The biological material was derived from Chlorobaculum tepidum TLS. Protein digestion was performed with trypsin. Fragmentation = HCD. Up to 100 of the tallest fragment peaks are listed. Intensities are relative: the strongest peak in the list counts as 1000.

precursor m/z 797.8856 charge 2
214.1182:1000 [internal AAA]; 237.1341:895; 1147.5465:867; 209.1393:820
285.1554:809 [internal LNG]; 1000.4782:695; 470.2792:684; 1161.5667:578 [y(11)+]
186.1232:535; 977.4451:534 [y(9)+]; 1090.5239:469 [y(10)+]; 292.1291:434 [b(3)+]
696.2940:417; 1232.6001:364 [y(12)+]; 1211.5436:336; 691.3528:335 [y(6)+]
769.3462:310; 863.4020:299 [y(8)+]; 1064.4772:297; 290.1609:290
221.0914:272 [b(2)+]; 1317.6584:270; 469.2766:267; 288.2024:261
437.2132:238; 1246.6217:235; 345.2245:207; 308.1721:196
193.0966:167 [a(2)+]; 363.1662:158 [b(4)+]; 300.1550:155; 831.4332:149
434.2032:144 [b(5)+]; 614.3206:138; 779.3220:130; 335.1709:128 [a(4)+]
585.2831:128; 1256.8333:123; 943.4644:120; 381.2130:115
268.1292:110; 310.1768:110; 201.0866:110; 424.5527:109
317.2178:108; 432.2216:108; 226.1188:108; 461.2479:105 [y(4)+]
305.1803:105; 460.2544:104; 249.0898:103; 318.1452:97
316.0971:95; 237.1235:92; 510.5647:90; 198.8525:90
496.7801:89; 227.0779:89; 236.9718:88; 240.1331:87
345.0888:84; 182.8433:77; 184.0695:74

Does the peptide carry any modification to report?
Nope.

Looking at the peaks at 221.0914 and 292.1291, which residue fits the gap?
The match is alanine (A): gap 71.0377, residue mass 71.0371.

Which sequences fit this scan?
1. GYAAAALNGDMVQSAR (confident)

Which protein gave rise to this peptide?
ATP-dependent RNA helicase DeaD (deaD-1, Q8KET5), residues 290 to 305.

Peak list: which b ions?
b2, b3, b4 and b5.

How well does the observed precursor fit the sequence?
A theoretical m/z of 797.8857 puts the error at -0.2 ppm.

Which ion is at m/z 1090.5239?
The peak at m/z 1090.5239 belongs to y(10)+, i.e. the last 10 residues (LNGDMVQSAR), charge 1+.